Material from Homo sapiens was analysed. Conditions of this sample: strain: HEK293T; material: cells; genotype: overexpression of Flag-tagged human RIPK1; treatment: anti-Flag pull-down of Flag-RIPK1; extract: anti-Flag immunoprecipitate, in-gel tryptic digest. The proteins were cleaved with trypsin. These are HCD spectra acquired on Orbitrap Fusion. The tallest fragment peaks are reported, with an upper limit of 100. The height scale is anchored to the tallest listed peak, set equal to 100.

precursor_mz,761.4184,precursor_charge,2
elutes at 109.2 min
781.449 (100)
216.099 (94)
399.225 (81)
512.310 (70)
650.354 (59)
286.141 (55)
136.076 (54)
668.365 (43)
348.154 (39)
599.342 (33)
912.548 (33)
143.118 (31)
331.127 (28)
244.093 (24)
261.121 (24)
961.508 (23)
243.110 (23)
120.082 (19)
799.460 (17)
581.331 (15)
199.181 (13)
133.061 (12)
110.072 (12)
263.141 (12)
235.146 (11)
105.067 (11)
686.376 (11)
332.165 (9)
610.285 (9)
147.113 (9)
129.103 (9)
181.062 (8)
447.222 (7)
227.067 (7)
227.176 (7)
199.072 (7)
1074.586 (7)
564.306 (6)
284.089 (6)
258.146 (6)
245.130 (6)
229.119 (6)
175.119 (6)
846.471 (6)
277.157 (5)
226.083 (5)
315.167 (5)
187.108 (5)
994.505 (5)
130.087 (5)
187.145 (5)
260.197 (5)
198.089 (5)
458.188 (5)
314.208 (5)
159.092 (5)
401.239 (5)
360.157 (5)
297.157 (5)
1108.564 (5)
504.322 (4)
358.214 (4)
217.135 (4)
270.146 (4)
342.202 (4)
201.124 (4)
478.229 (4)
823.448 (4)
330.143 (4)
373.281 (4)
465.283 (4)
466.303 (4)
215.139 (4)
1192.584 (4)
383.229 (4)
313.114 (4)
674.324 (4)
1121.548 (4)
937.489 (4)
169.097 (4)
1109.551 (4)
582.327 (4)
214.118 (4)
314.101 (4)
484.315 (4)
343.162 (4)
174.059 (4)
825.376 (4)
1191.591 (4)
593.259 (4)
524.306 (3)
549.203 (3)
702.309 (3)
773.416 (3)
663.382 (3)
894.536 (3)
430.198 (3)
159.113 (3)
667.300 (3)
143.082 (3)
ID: [Carbamidomethyl]-IDLLSSLIYVSQN, 75%
Neutral mass: 1520.822 Da
Peak labels:
mz,ion
133.061,y1+
136.076,imm(Y)
143.118,a1+
159.113,int(VS-CO)
169.097,int(VS-H2O)
187.108,int(VS)
198.089,int(SQ-H2O)
199.181,int(LL-CO)
201.124,int(LS)
216.099,int(SQ)
227.176,int(LL)
229.119,int(DL)
235.146,int(YV-CO)
243.110,y2-H2O+
244.093,y2-NH3+
258.146,a2+
261.121,y2+
263.141,int(YV)
277.157,int(IY)
286.141,b2+
297.157,int(VSQ-H2O)
314.208,int(LLS)
315.167,int(VSQ)
330.143,y3-H2O+
331.127,y3-NH3+
342.202,int(DLL)
348.154,y3+
399.225,b3+
401.239,int(LLSS)
430.198,y4-NH3+
447.222,y4+
478.229,int(YVSQ)
484.315,a4+
512.310,b4+
581.331,b5-H2O+
593.259,y5-NH3+
599.342,b5+
610.285,y5+
668.365,b6-H2O+
686.376,b6+
781.449,b7-H2O+
799.460,b7+
894.536,b8-H2O+
912.548,b8+